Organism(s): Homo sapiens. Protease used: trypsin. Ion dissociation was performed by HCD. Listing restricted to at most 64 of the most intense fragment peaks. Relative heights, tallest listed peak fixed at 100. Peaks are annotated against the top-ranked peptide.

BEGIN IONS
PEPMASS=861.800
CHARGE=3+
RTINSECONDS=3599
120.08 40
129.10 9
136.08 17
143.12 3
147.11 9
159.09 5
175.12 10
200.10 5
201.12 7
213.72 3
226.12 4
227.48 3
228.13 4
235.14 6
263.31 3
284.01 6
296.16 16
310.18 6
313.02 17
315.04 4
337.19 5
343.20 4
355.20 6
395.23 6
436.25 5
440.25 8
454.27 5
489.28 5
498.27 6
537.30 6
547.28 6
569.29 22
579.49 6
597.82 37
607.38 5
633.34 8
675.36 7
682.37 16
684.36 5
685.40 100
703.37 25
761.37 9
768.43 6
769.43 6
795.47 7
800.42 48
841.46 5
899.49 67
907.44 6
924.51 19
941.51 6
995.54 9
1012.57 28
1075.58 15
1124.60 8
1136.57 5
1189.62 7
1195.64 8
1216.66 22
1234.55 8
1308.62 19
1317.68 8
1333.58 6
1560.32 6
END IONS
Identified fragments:
* 120.08 = imm F
* 175.12 = y1
* 200.10 = int(AQ)
* 228.13 = a3
* 343.20 = y6²⁺
* 440.25 = b5
* 489.28 = y4
* 498.27 = y9-NH3²⁺
* 569.29 = b6
* 682.37 = b7
* 685.40 = y6
* 800.42 = y7
* 899.49 = y8
* 924.51 = b9
* 995.54 = b10
* 1012.57 = y9
* 1216.66 = y11
Rank 1: PGTALELLEAQAATGFIVDPVSNLR via the M+1 peak
Confidence: probable, 90%
PTMs: none | Elemental formula: C115H188N30O37 | Monoisotopic mass: 2581.3752 Da | Matched intensity: 52% | Protein: Desmoplakin (DSP, P15924) | Protein's organism: Homo sapiens | Neutral mass: 2582.378 Da (M+1 peak) | Residues the ladder does not order: P1-L5, L8-E9, Q11-T14, G15-F16, P20-V21, S22-L24